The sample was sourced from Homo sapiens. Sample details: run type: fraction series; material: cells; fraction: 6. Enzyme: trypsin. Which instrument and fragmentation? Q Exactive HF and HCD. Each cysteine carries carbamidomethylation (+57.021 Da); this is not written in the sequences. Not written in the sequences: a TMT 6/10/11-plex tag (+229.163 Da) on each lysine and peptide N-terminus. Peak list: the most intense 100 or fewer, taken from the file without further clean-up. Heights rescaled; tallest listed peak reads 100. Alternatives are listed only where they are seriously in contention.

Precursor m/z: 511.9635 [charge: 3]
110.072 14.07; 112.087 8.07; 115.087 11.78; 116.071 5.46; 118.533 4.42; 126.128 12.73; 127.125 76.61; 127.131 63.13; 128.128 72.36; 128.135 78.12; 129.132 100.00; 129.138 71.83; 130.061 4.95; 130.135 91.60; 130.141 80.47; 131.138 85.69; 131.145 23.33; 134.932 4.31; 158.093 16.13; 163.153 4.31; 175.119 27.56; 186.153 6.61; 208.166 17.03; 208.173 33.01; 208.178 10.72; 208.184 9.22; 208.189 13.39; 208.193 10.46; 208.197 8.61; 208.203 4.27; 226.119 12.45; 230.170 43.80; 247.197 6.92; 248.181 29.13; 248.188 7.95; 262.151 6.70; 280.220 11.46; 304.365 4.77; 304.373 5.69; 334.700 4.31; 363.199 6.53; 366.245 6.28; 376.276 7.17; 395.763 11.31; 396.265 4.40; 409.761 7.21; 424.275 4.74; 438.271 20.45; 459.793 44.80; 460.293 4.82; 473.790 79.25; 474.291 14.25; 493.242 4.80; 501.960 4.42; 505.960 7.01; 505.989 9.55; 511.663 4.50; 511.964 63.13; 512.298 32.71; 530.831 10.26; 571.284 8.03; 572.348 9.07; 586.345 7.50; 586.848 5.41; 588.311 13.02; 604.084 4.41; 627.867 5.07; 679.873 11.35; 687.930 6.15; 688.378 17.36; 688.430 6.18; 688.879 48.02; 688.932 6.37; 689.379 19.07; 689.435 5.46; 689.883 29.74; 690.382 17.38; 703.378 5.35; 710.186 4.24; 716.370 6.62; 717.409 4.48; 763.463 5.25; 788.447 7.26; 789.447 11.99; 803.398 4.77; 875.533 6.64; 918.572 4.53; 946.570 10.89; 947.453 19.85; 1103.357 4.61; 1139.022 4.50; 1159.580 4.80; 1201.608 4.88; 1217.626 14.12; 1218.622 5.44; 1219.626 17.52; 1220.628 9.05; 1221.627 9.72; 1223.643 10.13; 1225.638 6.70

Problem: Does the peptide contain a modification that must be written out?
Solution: No, none to report.

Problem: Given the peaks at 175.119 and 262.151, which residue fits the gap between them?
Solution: Gap of 87.032 observed, consistent with residue mass 87.032 for serine (S).

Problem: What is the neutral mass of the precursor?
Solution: Result 1532.869 Da; calc: (m/z − 1.00728) × 3.

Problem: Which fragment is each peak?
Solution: 175.12 (y1 +R); 262.15 (y2 +S); 363.20 (y3 +T); 588.31 (y5 +PQ); 716.37 (y7 +GA); 803.40 (y8 +S); 947.45 (y10 +GS); 366.25 (b3²⁺ +KGS); 409.76 (b4²⁺ +S); 875.53 (b5 +G); 438.27 (b5²⁺); 946.57 (b6 +A); 473.79 (b6²⁺); 586.35 (b8²⁺ +PQ); 158.09 (y1-NH3); 571.28 (y5-NH3); 627.87 (b9-H2O²⁺); 918.57 (a6); 505.96 (parent-H2O³⁺); 511.96 (parent³⁺); 226.12 (int GAP); 112.09 (imm(R-NH3)); 230.17 (tag ion); 126.13 (tag reporter); 127.13 (tag reporter); 127.13 (tag reporter); 128.13 (tag reporter); 128.14 (tag reporter); 129.13 (tag reporter); 129.14 (tag reporter); 130.14 (tag reporter); 130.14 (tag reporter); 131.14 (tag reporter); 131.15 (tag reporter); 474.29 (b6²⁺+i); 512.30 (parent³⁺+i); 586.85 (b8²⁺+i)

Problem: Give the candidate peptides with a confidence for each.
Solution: KGSSGAPQTSR [99%]

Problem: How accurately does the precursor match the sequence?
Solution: From the calculated m/z, 511.9632, an error of +0.7 ppm follows.